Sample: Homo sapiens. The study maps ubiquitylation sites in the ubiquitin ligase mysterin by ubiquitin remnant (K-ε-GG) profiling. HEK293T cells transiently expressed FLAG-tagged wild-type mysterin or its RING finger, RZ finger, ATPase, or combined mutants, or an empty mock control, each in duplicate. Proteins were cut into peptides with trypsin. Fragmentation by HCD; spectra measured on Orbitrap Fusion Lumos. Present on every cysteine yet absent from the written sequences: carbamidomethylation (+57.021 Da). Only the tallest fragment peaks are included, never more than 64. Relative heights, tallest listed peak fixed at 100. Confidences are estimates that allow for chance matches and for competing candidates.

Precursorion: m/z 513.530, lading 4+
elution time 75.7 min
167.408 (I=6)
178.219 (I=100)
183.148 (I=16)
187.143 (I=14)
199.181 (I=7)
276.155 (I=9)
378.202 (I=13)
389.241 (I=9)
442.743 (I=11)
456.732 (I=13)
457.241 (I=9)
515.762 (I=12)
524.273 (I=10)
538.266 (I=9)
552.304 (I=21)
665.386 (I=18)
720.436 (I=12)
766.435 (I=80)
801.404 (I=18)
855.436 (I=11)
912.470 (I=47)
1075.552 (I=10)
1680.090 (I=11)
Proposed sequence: K(+114.04)HSQFIGYPITLYLEK
Confidence: 50%
Next best: K(+114.04)HSQFLGYPITLYLEK, probability 50%
Leucine and isoleucine cannot be told apart here.
Measured neutral mass: 2050.091 Da
Marked peaks (first sequence):
- y6, 766.435
- b7, 912.470
- y4, 552.304
- y5, 665.386
- b7(2+), 456.732
- internal TLY, 378.202
- b6, 855.436
- b8, 1075.552
- b8(2+), 538.266
- y3, 389.241
- y2, 276.155